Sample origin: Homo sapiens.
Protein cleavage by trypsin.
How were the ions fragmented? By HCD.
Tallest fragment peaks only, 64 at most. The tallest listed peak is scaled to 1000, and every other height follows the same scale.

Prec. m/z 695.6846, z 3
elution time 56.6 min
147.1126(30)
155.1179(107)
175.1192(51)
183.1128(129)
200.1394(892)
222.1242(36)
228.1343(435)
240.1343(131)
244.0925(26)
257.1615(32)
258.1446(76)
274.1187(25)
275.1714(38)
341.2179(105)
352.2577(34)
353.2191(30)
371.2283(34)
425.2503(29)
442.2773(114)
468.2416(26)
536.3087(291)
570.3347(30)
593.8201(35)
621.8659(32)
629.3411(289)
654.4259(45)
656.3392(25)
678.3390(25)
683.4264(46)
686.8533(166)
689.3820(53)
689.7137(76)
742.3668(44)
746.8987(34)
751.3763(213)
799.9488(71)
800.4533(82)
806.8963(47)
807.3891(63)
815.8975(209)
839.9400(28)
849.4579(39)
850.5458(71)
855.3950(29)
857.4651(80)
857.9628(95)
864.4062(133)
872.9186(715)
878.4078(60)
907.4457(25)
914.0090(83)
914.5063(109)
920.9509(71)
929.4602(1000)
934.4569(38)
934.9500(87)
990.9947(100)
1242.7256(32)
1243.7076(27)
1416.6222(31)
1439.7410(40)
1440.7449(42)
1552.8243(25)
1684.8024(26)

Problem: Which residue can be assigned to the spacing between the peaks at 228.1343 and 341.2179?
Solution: Observed 113.0836, residue mass 113.0841, matched to leucine or isoleucine (L/I).

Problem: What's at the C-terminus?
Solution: R, that is, arginine.

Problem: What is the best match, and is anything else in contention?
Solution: NIINEEDADTMRLQPIGR, very high, 99%

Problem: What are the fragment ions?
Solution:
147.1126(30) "n/a"
155.1179(107) "n/a"
175.1192(51) "y1"
183.1128(129) "n/a"
200.1394(892) "a2"
222.1242(36) "n/a"
228.1343(435) "b2"
240.1343(131) "n/a"
244.0925(26) "int(NE)"
257.1615(32) "n/a"
258.1446(76) "n/a"
274.1187(25) "n/a"
275.1714(38) "n/a"
341.2179(105) "b3"
352.2577(34) "n/a"
353.2191(30) "n/a"
371.2283(34) "n/a"
425.2503(29) "y4-NH3"
442.2773(114) "y4"
468.2416(26) "n/a"
536.3087(291) "y9(2+)"
570.3347(30) "y5"
593.8201(35) "y10(2+)"
621.8659(32) "n/a"
629.3411(289) "y11(2+)"
654.4259(45) "n/a"
656.3392(25) "n/a"
678.3390(25) "y12-NH3(2+)"
683.4264(46) "y6"
686.8533(166) "y12(2+)"
689.3820(53) "n/a"
689.7137(76) "n/a"
742.3668(44) "y13-H2O(2+)"
746.8987(34) "n/a"
751.3763(213) "y13(2+)"
799.9488(71) "n/a"
800.4533(82) "n/a"
806.8963(47) "y14-H2O(2+)"
807.3891(63) "y14-NH3(2+)"
815.8975(209) "y14(2+)"
839.9400(28) "n/a"
849.4579(39) "n/a"
850.5458(71) "n/a"
855.3950(29) "n/a"
857.4651(80) "n/a"
857.9628(95) "n/a"
864.4062(133) "y15-NH3(2+)"
872.9186(715) "y15(2+)"
878.4078(60) "n/a"
907.4457(25) "n/a"
914.0090(83) "n/a"
914.5063(109) "n/a"
920.9509(71) "y16-NH3(2+)"
929.4602(1000) "y16(2+)"
934.4569(38) "n/a"
934.9500(87) "n/a"
990.9947(100) "n/a"
1242.7256(32) "n/a"
1243.7076(27) "n/a"
1416.6222(31) "n/a"
1439.7410(40) "n/a"
1440.7449(42) "n/a"
1552.8243(25) "n/a"
1684.8024(26) "n/a"

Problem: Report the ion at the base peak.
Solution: You are looking at y16(2+) at m/z 929.4602, which corresponds to the last 16 residues (INEEDADTMRLQPIGR), charge 2+.

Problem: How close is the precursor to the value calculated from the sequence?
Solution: The computed m/z is 695.6846; the error is therefore 0.0 ppm.

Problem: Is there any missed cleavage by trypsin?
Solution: Cleavage did not occur after R12; the total is 1.